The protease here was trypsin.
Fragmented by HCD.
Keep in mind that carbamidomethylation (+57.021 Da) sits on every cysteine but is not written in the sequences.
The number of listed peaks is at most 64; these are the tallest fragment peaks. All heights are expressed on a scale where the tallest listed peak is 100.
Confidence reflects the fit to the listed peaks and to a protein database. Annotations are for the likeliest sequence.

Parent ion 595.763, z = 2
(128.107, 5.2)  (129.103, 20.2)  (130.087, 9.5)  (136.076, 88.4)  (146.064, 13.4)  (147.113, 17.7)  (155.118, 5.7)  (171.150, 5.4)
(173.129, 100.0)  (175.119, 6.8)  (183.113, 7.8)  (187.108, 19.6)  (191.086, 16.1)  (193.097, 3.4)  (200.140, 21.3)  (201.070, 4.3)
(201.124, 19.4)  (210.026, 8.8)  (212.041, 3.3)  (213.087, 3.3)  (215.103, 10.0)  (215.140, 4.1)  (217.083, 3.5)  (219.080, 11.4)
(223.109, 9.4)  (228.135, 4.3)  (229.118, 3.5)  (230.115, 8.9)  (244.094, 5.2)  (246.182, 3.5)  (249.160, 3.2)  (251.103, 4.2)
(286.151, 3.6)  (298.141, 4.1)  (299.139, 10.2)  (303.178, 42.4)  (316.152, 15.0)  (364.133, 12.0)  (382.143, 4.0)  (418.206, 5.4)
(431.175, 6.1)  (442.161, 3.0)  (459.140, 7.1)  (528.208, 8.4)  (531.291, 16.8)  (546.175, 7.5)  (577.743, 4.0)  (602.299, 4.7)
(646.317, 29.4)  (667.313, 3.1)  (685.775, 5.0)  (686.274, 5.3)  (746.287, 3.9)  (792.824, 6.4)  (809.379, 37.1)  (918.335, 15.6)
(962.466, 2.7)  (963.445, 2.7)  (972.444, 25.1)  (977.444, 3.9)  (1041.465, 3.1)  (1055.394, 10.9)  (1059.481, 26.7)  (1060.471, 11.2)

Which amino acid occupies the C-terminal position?
Arginine (R)

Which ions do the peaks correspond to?
175.119,y1 +R
303.178,y2 +Q
418.206,y3 +D
531.291,y4 +I
646.317,y5 +D
809.379,y6 +Y
972.444,y7 +Y
1059.481,y8 +S
219.080,b2 +MS
382.143,b3 +Y
286.151,y2-17
1041.465,y8-18
201.070,b2-18
364.133,b3-18
191.086,a2
201.124,int DI-28
223.109,int SY-28
229.118,int DI
244.094,int DQ
251.103,int SY
442.161,int YYD
136.076,immonium Y

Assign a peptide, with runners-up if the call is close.
MSYYDIDQR
Confidence: 99%

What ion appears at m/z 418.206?
It is y3 at m/z 418.206: the last 3 residues (DQR), charge 1+.

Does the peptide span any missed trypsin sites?
It has none.

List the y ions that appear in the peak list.
y1, y2, y3, y4, y5, y6, y7 and y8.